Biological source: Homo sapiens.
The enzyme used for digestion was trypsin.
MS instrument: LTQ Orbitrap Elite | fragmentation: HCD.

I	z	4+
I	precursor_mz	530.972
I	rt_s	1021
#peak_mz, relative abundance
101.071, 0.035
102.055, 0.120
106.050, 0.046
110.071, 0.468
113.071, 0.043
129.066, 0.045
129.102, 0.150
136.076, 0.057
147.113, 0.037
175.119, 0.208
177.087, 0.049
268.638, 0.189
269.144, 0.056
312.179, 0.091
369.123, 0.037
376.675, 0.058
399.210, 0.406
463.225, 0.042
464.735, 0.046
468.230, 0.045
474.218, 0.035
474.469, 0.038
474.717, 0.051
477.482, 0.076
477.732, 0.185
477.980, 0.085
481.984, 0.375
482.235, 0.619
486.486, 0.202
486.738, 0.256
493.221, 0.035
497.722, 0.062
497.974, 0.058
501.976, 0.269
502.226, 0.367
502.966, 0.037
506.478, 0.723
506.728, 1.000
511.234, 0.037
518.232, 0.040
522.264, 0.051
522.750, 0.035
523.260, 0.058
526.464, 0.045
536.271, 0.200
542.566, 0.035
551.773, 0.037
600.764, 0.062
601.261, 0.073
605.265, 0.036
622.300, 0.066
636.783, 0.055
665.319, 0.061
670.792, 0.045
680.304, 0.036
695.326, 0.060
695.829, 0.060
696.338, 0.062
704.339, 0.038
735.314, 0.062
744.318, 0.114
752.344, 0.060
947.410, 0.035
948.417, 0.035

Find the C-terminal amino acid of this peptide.
R (arginine).

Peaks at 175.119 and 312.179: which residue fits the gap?
The separation is 137.060, consistent with histidine (H) at residue mass 137.059.

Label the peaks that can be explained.
ion	m/z
y1	175.12
y2	312.18
y3	399.21
y4	536.27
y4++	268.64
y5	665.32
y6	752.34
y6++	376.68
y6-NH3	735.31
b5-H3PO4	523.26
b11-H3PO4++	600.76
b14-H3PO4++	744.32
a1	102.06
p-H3PO4++++	506.48
p-H2O++++	526.46
Imm-H	110.07
p-H3PO4++++ 13C	506.73
b11-H3PO4++ 13C	601.26

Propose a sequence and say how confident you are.
  ERAPS[Phospho]ERS[Phospho]GPAASEHSHR (confidence 99%)

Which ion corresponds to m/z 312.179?
Ion y2 is the peak at m/z 312.179: the last 2 residues (HR), charge 1+.

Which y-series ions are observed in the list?
y1, y2, y3, y4, y5 and y6.

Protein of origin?
Segment polarity protein dishevelled homolog DVL-3 (DVL3, Q92997), residues 618 to 635.

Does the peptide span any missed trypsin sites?
2: after R2 and R7.